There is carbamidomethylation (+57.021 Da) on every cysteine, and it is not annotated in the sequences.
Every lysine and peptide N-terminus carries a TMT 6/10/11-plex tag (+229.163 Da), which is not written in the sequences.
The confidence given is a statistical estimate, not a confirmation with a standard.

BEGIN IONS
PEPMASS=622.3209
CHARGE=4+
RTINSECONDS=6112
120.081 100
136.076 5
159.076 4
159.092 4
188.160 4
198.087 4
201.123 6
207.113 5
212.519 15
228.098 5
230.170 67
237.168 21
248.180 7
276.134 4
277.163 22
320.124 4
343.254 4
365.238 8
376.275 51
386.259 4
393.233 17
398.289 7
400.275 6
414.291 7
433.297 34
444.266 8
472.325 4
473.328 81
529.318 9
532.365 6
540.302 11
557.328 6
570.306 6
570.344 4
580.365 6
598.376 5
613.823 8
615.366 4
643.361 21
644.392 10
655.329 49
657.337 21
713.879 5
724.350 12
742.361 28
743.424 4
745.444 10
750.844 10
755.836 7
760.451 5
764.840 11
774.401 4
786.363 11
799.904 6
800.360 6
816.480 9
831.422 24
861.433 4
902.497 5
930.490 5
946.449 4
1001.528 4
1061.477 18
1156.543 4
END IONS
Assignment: GLENMGVAFQSMMTGGNVGK 0.99
Modifications: only the fixed ones
Precursor mass error: +0.5 ppm
Share of listed intensity explained: 40%
Backbone bonds with an ion: 11 of 19
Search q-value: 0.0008
Species: Mus musculus
Measured neutral mass: 2485.254 Da
Residues the ladder does not order: G1-L2, F9-T14, G15-N17
Fragment ions:
mz,ion
120.081,Imm-F
230.170,tag ion
376.275,y1
400.275,b2
433.297,y2
529.318,b3
532.365,y3
615.366,a4
643.361,b4
743.424,y6-NH3
760.451,y6
774.401,b5
831.422,b6
902.497,a7
930.490,b7
1001.528,b8

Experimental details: Species: Mus musculus. Sample details: material: liver. Proteins were subjected to digestion with trypsin. Measurements were performed with Q Exactive HF as the instrument.